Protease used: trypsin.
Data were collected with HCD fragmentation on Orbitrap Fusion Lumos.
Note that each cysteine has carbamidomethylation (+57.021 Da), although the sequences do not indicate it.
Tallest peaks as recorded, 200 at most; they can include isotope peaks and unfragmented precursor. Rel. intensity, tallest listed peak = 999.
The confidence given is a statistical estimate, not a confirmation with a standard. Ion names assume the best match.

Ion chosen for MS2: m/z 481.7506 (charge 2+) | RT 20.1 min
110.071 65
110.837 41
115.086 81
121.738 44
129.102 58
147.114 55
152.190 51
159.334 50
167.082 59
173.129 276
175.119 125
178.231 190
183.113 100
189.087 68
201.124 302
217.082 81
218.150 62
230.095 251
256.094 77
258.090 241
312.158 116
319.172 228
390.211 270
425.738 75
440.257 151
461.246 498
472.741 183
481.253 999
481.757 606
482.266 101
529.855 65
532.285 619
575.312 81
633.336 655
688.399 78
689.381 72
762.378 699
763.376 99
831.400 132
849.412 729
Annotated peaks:
y(1) +R: 175.119
y(3) +GS: 319.172
y(4) +A: 390.211
y(5) +A: 461.246
y(6) +A: 532.285
y(7) +T: 633.336
y(8) +E: 762.378
y(9) +S: 849.412
b(2) +LS: 201.124
y(9)-H2O: 831.400
b(2)-H2O: 183.113
b(3)-H2O: 312.158
a(2): 173.129
precursor-H2O(2+): 472.741
internal-SE-CO: 189.087
internal-SE: 217.082
y(8) 13C: 763.376
Candidate peptides:
* LSETAAAGSR: 0.99
Elemental formula: C38H67N13O16
Precursor mass error: +3.9 ppm
Matched intensity: 59%
Bond coverage: 8 of 9
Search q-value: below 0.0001
Order not fixed by the main ion series: G8-S9